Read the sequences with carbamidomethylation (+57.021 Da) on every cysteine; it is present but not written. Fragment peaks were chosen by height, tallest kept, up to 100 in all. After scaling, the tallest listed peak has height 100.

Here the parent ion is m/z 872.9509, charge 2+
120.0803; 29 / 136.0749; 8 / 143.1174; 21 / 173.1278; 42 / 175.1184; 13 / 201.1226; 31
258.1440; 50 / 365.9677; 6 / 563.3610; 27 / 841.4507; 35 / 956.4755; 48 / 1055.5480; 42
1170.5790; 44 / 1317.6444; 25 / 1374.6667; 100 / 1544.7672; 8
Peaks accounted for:
175.1184 y1 +R
563.3610 y4 +FLK
841.4507 y6 +YD
956.4755 y7 +D
1055.5480 y8 +V
1170.5790 y9 +D
1317.6444 y10 +F
1374.6667 y11 +G
1544.7672 y13 +GI
201.1226 b2 +SL
258.1440 b3 +G
173.1278 a2
120.0803 F immonium
136.0749 Y immonium
Matches:
#1 SLGIGFDVDYDFLKR (confidence 0.99)
Mods: none
Formula: C81H121N19O24
Mass error: +2.3 ppm
Explained intensity: 95%
Backbone bonds with an ion: 10 of 14
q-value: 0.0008
Stretches of unproven order: S1-L2, Y10-D11, F12-K14

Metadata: Digested with trypsin. The mass spectrometer was Q Exactive Plus.